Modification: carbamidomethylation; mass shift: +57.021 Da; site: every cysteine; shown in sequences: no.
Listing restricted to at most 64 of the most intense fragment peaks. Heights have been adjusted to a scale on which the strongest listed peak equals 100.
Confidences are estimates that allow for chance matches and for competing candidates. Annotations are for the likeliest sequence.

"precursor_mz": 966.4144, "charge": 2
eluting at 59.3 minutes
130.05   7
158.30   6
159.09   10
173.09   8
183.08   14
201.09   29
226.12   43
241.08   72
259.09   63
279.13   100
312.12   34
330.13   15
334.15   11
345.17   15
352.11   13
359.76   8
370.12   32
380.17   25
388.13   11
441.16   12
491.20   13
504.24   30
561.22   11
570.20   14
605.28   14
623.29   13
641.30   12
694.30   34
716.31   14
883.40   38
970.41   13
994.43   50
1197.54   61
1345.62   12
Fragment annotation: 159.09 (immonium W), 173.09 (a2), 183.08 (b2-H2O), 201.09 (b2), 226.12 (internal PQ), 241.08 (internal EE-H2O), 259.09 (internal EE), 279.13 (y2), 312.12 (b3-H2O), 330.13 (b3), 334.15 (internal FW), 370.12 (internal EEE-H2O), 380.17 (internal NQH), 388.13 (internal EEE), 441.16 (b4-H2O), 504.24 (y4), 570.20 (b5-H2O), 641.30 (y5), 883.40 (y7), 994.43 (y8-NH3), 1197.54 (y9)
Sequences that fit:
1. EAEEEFWQNQHPQPY (99%)
Elemental formula: C87H114N22O29; Calculated mass: 1930.8122 Da; Mass error: +1.1 ppm; Cleavages seen: 7 of 14; Protein: NADH dehydrogenase [ubiquinone] 1 beta subcomplex subunit 9 (Ndufb9, Q9CQJ8); Location: 66-80; Neutral mass: 1930.814 Da; Termini: one end was not made by the enzyme

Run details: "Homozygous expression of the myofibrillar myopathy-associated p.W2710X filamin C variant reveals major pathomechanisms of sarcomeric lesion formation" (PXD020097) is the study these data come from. The sample was obtained from Mus musculus. Sample details: material: soleus muscle fiber sarcoplasm, laser-microdissected; extract: tryptic digest. Protease: trypsin. Instrument for these spectra: Q Exactive.